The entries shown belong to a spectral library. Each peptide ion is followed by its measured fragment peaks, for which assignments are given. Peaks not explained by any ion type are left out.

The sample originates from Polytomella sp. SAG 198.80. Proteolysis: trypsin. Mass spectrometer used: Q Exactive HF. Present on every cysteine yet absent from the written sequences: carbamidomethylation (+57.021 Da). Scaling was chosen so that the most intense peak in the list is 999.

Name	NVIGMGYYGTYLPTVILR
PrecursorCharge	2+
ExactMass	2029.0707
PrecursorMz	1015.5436
#m/z	Relative	Ion
136.076	10	immonium Y
175.119	13	y1
186.124	41	a2
201.123	12	internal TV
214.119	48	b2
327.204	19	b3
384.225	14	b4
401.288	16	y3
411.261	12	internal LPTV
681.430	17	y6-NH3
698.456	221	y6
811.538	94	y7
974.606	170	y8
1075.640	126	y9
1132.673	666	y10
1295.742	756	y11
1458.788	290	y12
1515.826	999	y13
1646.844	188	y14
1703.871	745	y15
Estimated confidence: almost certain, 99%

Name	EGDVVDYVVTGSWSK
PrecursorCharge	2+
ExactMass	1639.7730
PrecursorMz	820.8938
#m/z	Relative	Ion
234.145	34	y2
284.088	133	b3-H2O
302.098	167	b3
373.172	105	a4
378.166	104	internal VDY
383.155	84	b4-H2O
401.167	99	b4
420.224	94	y3
477.235	72	internal VVDY
482.223	59	b5-H2O
507.258	91	y4
546.272	53	y5-H2O
564.277	211	y5
597.250	47	b6-H2O
647.318	53	y6-H2O
665.324	520	y6
764.392	554	y7
778.321	31	b7
845.450	39	y8-H2O
863.461	335	y8
1026.524	397	y9
1123.543	196	y10-H2O
1141.551	999	y10
1240.620	555	y11
Estimated confidence: almost certain, 99%